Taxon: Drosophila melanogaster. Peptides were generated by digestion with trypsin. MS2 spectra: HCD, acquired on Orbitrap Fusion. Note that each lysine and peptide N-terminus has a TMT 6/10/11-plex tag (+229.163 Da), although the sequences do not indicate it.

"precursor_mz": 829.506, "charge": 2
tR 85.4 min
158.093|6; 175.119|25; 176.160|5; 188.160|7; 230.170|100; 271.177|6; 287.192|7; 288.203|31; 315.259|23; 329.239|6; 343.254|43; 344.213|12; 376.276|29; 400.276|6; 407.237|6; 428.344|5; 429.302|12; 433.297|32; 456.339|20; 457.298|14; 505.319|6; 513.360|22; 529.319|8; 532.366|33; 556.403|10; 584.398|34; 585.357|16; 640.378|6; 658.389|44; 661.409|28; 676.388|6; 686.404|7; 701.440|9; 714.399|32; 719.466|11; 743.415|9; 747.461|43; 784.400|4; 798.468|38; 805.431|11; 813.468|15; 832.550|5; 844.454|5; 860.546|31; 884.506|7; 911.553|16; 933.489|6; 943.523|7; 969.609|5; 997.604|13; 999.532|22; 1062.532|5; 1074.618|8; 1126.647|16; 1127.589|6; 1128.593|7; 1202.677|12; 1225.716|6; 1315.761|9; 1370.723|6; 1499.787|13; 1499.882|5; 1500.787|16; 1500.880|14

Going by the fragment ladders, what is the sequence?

The precursor's neutral mass is 1656.997 Da, given m/z 829.506 and charge 2+.

We read the y series from the C-terminus, starting from water plus a proton (19.018):
y1 376.276: +357.258 = K(+229.16)
y2 433.297: +57.021 = G
y3 532.366: +99.069 = V
y4 661.409: +129.043 = E
y5 798.468: +137.059 = H
y6 911.553: +113.085 = L/I
y7 1074.618: +163.065 = Y
y ion 1202.677: +128.059 = a mass that would fit Q, or A + G
y ion 1315.761: +113.084 = L/I
Last y ion to whole peptide (MH+): 342.24 = L/I with the terminal +229.16

The b ions, taken from the N-terminus, build up from a proton (1.007):
b1 343.254: +342.247 = L/I with the terminal +229.16
b2 456.339: +113.085 = L/I
b3 513.360: +57.021 = G
b4 584.398: +71.038 = A
b5 747.461: +163.063 = Y
b6 860.546: +113.085 = L/I
b7 997.604: +137.058 = H
b8 1126.647: +129.043 = E
b9 1225.716: +99.069 = V
Gap between the last b ion and the whole peptide (MH+, less water): 414.28 = a mass that would fit G + K(+229.16)

LLGAYLHEVGK matches; calculated mass 1656.997 Da. The ladders do not distinguish L from I.

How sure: 0.99
Peak assignments:
m/z 230.170: tag ion
m/z 315.259: a1
m/z 343.254: b1
m/z 376.276: y1
m/z 428.344: a2
m/z 433.297: y2
m/z 456.339: b2
m/z 513.360: b3
m/z 532.366: y3
m/z 556.403: a4
m/z 584.398: b4
m/z 658.389: y10(2+)
m/z 661.409: y4
m/z 719.466: a5
m/z 747.461: b5
m/z 798.468: y5
m/z 832.550: a6
m/z 860.546: b6
m/z 911.553: y6
m/z 969.609: a7
m/z 997.604: b7
m/z 1074.618: y7
m/z 1126.647: b8
m/z 1202.677: y9
m/z 1225.716: b9
m/z 1315.761: y10
Looks chimeric with: GGLQEVADQLELR, charge 2, m/z 828.96; its peaks: y1 175.119, y2 288.203, b2 344.213, b3 457.298, b4 585.357, b5 714.399, b6 813.468, y7 844.454, b7 884.506, y8 943.523, b8 999.532, b9 1127.589, y12 1370.723